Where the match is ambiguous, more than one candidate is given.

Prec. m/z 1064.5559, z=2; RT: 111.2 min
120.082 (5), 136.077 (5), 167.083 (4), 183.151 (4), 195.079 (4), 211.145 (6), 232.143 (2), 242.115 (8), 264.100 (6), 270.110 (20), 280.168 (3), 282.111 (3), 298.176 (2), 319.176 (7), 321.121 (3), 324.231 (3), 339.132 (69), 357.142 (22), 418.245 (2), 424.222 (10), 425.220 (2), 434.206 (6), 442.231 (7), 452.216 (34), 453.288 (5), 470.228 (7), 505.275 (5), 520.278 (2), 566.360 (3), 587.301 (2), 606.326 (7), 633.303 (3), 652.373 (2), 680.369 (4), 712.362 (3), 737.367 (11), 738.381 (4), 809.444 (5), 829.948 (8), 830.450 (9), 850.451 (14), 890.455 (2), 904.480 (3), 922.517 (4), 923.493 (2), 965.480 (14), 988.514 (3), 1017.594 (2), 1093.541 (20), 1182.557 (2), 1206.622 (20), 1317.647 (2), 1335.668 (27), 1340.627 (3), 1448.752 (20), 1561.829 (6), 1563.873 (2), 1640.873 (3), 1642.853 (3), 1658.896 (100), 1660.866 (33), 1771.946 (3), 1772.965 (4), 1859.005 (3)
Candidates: {"(+57.02)-DPSLPLLELQDIMTSVSGR": "55%", "D(+57.02)PSLPLLELQDIMTSVSGR": "15%"}
The doubt is over which residue is modified.
Neutral mass: 2127.097 Da
Interpreted peaks under the best match: LP-CO internal 183.151, LP internal 211.145, y2 232.143, a2 242.115, b2 270.110, PSL-H2O internal 280.168, PSL internal 298.176, y3 319.176, LPL internal 324.231, b3-H2O 339.132, b3 357.142, y4 418.245, a4 442.231, b4-H2O 452.216, b4 470.228, y5 505.275, PLLEL internal 566.360, y6 606.326, a6 652.373, b6 680.369, y7 737.367, y15^2+ 829.948, y15^2+ isotope 830.450, y8 850.451, b8-H2O 904.480, y9 965.480, y10 1093.541, y11 1206.622, y12-H2O 1317.647, y12 1335.668, y13 1448.752, y14 1561.829, y15-H2O 1640.873, y15 1658.896, y17 1859.005

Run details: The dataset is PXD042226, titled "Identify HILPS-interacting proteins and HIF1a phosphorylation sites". In terms of species, the sample is from Homo sapiens. The sample: material: RNA pull-down eluate; treatment: bait: biotinylated antisense HILPS RNA (control). The proteins were cleaved with trypsin. Instrument and fragmentation method: Q Exactive, HCD.